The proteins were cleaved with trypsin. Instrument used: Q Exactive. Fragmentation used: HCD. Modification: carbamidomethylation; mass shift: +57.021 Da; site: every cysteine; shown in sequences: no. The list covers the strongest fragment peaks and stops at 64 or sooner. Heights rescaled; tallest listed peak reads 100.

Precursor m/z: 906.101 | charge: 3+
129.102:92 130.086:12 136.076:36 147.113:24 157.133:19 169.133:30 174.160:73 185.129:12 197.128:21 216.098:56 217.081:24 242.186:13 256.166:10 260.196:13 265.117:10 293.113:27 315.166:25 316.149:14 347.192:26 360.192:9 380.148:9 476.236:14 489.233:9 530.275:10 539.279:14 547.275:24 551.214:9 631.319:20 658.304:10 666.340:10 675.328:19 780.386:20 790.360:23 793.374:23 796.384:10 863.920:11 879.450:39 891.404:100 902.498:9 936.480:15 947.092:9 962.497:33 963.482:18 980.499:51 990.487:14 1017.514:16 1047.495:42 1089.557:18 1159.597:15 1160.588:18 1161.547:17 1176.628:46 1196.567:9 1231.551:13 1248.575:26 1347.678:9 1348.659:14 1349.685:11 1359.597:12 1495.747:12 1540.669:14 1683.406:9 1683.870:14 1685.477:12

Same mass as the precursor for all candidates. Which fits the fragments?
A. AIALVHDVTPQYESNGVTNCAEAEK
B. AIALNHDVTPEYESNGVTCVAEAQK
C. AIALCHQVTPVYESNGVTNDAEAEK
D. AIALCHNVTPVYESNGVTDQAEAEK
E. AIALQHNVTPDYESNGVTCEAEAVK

AIALCHNVTPVYESNGVTDQAEAEK, listed as D. Matched ions (b and y): 6 for A, 4 for B, 7 for C, 21 for D and 4 for E.

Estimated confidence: 99%
Fragment ions:
- y1-H2O, 129.102
- y1-NH3, 130.086
- imm Y, 136.076
- y1, 147.113
- a2, 157.133
- internal-PV-CO, 169.133
- b2, 185.129
- internal-PV, 197.128
- internal-ES, 217.081
- b3, 256.166
- internal-YE-CO, 265.117
- internal-YE, 293.113
- internal-NVT, 315.166
- internal-VTD, 316.149
- y3, 347.192
- internal-PVY, 360.192
- internal-YES, 380.148
- y4, 476.236
- internal-PVYE, 489.233
- b10-H2O^2, 530.275
- b10^2, 539.279
- y5, 547.275
- y6-NH3, 658.304
- b6, 666.340
- y6, 675.328
- b7, 780.386
- y7, 790.360
- b16^2, 863.920
- b8, 879.450
- y8, 891.404
- b9-H2O, 962.497
- b9-NH3, 963.482
- b9, 980.499
- y9, 990.487
- y10, 1047.495
- b11-NH3, 1159.597
- y11, 1161.547
- b11, 1176.628
- y12-NH3, 1231.551
- y12, 1248.575
- y13-H2O, 1359.597
- y14, 1540.669